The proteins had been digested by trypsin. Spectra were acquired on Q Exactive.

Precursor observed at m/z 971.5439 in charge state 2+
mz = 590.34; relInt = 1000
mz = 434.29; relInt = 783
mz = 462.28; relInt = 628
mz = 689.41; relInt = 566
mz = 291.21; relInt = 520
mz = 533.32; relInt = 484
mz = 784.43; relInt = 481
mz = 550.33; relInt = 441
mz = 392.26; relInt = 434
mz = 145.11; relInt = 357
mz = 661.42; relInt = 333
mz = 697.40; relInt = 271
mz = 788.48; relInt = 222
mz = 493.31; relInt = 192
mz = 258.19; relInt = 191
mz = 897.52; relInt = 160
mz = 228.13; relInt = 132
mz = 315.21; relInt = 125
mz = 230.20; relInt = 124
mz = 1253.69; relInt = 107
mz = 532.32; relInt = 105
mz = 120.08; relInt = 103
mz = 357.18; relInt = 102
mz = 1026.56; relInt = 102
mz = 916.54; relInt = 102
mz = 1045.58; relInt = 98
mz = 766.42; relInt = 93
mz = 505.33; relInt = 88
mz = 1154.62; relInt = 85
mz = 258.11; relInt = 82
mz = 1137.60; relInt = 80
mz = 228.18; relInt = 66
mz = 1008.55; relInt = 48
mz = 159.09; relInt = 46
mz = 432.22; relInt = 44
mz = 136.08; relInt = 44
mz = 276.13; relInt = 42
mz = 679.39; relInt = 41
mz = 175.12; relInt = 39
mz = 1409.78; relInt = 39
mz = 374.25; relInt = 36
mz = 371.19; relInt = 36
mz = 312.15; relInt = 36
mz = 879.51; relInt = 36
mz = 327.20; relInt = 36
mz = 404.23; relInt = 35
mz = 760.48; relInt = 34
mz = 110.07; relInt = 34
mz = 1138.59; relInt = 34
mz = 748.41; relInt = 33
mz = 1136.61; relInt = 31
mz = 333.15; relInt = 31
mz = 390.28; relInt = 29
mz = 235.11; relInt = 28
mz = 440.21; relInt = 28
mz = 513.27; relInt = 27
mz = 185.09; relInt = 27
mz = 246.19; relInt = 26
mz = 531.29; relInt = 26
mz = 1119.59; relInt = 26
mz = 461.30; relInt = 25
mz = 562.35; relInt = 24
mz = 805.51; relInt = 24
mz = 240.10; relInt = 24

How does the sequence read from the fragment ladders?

With a charge of 2+, the precursor at m/z 971.5439 amounts to 1941.073 Da as a neutral molecule.

Beginning at water plus a proton (19.018), read the y ions from the C-terminus:
y1 291.21: +272.19 = K(+144.10)
y2 392.26: +101.05 = T
y3 493.31: +101.05 = T
y4 550.33: +57.02 = G
y5 697.40: +147.07 = F
y6 784.43: +87.03 = S
y7 897.52: +113.09 = L/I
y8 1026.56: +129.04 = E
y9 1154.62: +128.06 = Q
y10 1253.69: +99.07 = V
y? 1409.78: +156.09 = maybe R, or G + V; order not shown
Intact peptide (MH+) less the final y ion: 532.30 = an open gap

b ions in order from the N-terminus, measured from a proton (1.007):
b1 258.19: +257.18 = L/I with the terminal +144.10
b2 315.21: +57.02 = G
b3 462.28: +147.07 = F
b4 533.32: +71.04 = A
b5 590.34: +57.02 = G
b6 689.41: +99.07 = V
b7 788.48: +99.07 = V
b8 916.54: +128.06 = Q
b9 1045.58: +129.04 = E

The peptide in the match is [iTRAQ4plex]-LGFAGVVQEISFGTTK[iTRAQ4plex], at 1941.081 Da by calculation. The ladders do not distinguish L from I.

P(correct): 0.99
Peak assignments:
291.21	y_1
392.26	y_2
493.31	y_3
550.33	y_4
697.40	y_5
784.43	y_6
897.52	y_7
1026.56	y_8
1154.62	y_9
1253.69	y_10
1409.78	y_12
258.19	b_1
315.21	b_2
462.28	b_3
533.32	b_4
590.34	b_5
689.41	b_6
788.48	b_7
916.54	b_8
1045.58	b_9
374.25	y_2-18
532.32	y_4-18
679.39	y_5-18
766.42	y_6-18
879.51	y_7-18
1008.55	y_8-18
1136.61	y_9-18
1137.60	y_9-17
230.20	a_1
434.29	a_3
505.33	a_4
562.35	a_5
661.42	a_6
760.48	a_7
228.13	int. VQ
235.11	int. SF
240.10	int. QE-18
258.11	int. QE
276.13	int. GFA
327.20	int. VVQ
333.15	int. GFAG
357.18	int. VQE
371.19	int. QEI
120.08	imm. F
145.11	intact tag